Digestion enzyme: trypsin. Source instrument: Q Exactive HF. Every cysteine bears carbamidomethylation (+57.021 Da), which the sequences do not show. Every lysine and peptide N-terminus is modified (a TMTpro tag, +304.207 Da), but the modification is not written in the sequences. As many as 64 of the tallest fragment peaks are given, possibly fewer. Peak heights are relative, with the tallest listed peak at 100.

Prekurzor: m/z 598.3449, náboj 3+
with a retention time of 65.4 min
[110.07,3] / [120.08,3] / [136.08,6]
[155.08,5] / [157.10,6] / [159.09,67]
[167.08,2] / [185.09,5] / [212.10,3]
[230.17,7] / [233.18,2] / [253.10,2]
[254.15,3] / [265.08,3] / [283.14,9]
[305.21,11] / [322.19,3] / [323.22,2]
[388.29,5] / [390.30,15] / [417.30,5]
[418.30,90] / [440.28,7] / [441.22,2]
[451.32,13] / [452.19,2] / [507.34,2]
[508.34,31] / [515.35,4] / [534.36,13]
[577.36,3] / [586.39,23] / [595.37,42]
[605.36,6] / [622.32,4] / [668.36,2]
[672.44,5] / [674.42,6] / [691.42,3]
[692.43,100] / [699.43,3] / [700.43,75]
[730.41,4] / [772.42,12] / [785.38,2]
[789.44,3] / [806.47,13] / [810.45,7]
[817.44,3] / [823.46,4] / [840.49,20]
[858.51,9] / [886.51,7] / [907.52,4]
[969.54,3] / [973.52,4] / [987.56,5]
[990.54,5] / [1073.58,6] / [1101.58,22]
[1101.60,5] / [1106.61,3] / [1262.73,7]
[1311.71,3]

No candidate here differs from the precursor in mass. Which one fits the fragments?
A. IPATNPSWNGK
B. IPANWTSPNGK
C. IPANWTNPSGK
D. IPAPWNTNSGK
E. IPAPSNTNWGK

IPANWTNPSGK, candidate C. Looking at matched b and y ions, we get 6 for A, 10 for B, 13 for C, 7 for D and 5 for E.

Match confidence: firm
Peak annotations: 692.43: y4, 418.30: b1, 700.43: b4, 159.09: imm. W, 595.37: y3, 508.34: y2, 586.39: b3, 390.30: a1, 451.32: y1, 806.47: y5, 305.21: intact tag, 283.14: internal PAN, 886.51: b5, 674.42: y4-H2O, 157.10: internal PS-CO, 672.44: a4, 1101.60: b7, 987.56: b6, 185.09: internal PS, 907.52: y6, 515.35: b2, 577.36: y3-H2O, 969.54: b6-H2O, 212.10: internal NP, 789.44: y5-NH3, 167.08: internal PS-H2O